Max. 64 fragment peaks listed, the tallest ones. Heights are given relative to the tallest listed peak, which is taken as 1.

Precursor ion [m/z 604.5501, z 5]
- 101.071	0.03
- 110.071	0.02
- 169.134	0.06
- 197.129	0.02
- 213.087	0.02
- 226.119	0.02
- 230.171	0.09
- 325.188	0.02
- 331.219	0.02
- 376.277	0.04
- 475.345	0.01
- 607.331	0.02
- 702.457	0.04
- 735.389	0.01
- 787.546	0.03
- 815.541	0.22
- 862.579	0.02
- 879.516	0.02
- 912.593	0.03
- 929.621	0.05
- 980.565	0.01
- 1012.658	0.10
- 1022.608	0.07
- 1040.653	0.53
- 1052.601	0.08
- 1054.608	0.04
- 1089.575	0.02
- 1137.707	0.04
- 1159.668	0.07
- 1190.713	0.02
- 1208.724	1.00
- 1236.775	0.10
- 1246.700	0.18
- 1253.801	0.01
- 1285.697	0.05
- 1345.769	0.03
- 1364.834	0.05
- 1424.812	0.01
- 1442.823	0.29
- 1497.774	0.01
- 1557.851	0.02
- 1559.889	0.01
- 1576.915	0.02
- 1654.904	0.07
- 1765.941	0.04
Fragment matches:
376.277	y1+
862.579	y3+
1022.608	y4+
1159.668	y5+
1246.700	y6+
1345.769	y7+
1442.823	y8+
1557.851	y9+
1654.904	y10+
702.457	b2+
815.541	b3+
912.593	b4+
1040.653	b5+
1137.707	b6+
1236.775	b7+
1364.834	b8+
1576.915	b10+
1424.812	y8-H2O+
1765.941	y11-NH3+
1559.889	b10-NH3+
787.546	a3+
1012.658	a5+
169.134	internal PV-CO
197.129	internal PV
213.087	internal PD
226.119	internal PQ
325.188	internal QPV
101.071	imm. Q
110.071	imm. H
230.171	tag ion
Potential peptides:
1) (tmt)-DK(tmt)LPQPVQPDPVSHC(cam)K(tmt)EK(tmt) [99%]
Mass error: -0.1 ppm | Intensity explained: 62% | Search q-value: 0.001 | Source protein: Integrin beta-1 (ITGB1, P05556) | Residues: 677-694 | Protein's organism: Homo sapiens | Order not fixed by the main ion series: D1-K2, K16-E17

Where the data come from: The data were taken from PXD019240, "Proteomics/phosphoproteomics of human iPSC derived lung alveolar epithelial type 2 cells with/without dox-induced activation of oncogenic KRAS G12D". The sample was obtained from Homo sapiens. enzyme=trypsin. The peptides were measured on Q Exactive HF-X. Peaks come from MaxQuant's processed lists, in which most multiply charged fragments are given as 1+.